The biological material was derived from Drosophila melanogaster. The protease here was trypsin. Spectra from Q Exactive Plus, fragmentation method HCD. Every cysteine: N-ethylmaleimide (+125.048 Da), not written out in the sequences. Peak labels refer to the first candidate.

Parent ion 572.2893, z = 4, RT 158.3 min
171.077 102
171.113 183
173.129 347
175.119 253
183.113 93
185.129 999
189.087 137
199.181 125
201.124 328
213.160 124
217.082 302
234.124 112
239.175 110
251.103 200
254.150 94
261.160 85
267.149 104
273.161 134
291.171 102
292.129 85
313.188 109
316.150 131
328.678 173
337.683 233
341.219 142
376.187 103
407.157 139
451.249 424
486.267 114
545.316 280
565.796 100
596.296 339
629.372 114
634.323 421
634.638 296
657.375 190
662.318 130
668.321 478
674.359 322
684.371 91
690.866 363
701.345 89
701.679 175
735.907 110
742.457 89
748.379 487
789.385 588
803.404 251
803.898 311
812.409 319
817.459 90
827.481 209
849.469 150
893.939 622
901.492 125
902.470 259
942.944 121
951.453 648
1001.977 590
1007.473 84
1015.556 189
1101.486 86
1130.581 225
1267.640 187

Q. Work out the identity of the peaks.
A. int(AV) = 171.113; int(VT-CO) = 173.129; y1 = 175.119; int(VT-H2O) = 183.113; b2 = 185.129; int(TD-CO) = 189.087; int(VT) = 201.124; int(TD) = 217.082; y5²⁺ = 273.161; int(YQ) = 292.129; int(VTD) = 316.150; y6-H2O²⁺ = 328.678; y6²⁺ = 337.683; int(DYQ) = 407.157; y5 = 545.316; y10²⁺ = 565.796; y15³⁺ = 596.296; y11²⁺ = 634.323; y16³⁺ = 634.638; y17³⁺ = 668.321; y6 = 674.359; y12²⁺ = 690.866; y18³⁺ = 701.345; y18³⁺ M+1 = 701.679; y13²⁺ = 748.379; y7 = 789.385; y14-H2O²⁺ = 803.404; y14-NH3²⁺ = 803.898; y14²⁺ = 812.409; y15²⁺ = 893.939; y8 = 902.470; y16-NH3²⁺ = 942.944; y16²⁺ = 951.453; y17²⁺ = 1001.977; y9 = 1015.556; y10 = 1130.581; y11 = 1267.640

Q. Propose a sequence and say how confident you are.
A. LAVTDYQDIHDLIDEGNKAR - high

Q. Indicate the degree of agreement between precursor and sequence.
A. Calculated m/z: 572.2895; error: -0.3 ppm.

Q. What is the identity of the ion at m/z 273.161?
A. m/z 273.161 = y5²⁺; the last 5 residues (GNKAR), charge 2+.

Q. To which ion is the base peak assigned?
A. The ion observed at m/z 185.129 is b2. It represents the first 2 residues (LA), charge 1+.